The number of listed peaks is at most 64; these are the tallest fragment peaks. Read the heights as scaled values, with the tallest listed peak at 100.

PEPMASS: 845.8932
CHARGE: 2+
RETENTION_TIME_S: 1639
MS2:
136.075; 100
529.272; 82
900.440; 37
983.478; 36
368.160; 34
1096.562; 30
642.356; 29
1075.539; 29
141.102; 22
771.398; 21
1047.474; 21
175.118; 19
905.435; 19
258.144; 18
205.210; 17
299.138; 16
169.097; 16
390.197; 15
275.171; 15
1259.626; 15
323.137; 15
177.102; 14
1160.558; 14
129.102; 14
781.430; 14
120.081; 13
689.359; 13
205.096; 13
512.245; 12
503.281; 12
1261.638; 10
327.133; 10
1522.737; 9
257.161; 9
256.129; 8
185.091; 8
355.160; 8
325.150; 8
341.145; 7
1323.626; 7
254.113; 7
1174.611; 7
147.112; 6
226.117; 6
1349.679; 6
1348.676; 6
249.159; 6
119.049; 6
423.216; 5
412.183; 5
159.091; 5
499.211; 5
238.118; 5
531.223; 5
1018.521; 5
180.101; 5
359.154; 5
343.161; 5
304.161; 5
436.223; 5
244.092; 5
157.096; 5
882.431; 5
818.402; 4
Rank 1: GFYYLM[Oxidation]Q[Deamidated]ELPQER - near certain
Calculated mass: 1689.7709 Da | Mass error: +0.6 ppm | Matched intensity: 59% | Bonds covered: 10 of 12 | Protein match: Long-chain specific acyl-CoA dehydrogenase, mitochondrial (Acadl, P51174) | Protein positions: 280-292 | Precursor neutral mass: 1689.772 Da
Annotated peaks: [(175.118, "y1+ +R"), (304.161, "y2+ +E"), (529.272, "y4+ +PQ"), (642.356, "y5+ +L"), (771.398, "y6+ +E"), (900.440, "y7+ +Q[Deamidated]"), (1047.474, "y8+ +M[Oxidation]"), (1160.558, "y9+ +L"), (1323.626, "y10+ +Y"), (205.096, "b2+ +GF"), (368.160, "b3+ +Y"), (531.223, "b4+ +Y"), (512.245, "y4-NH3+"), (882.431, "y7-H2O+"), (983.478, "y8-CH4SO+"), (1096.562, "y9-CH4SO+"), (1259.626, "y10-CH4SO+"), (177.102, "a2+"), (226.117, "internal-PQ"), (299.138, "internal-YY-CO"), (327.133, "internal-YY"), (355.160, "internal-PQE"), (120.081, "immonium F"), (136.075, "immonium Y")]

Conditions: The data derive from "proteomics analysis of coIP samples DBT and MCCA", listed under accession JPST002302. Species: Mus musculus. The peptides come from proteins digested with trypsin. Fragmentation was carried out by HCD, with Q Exactive as the instrument.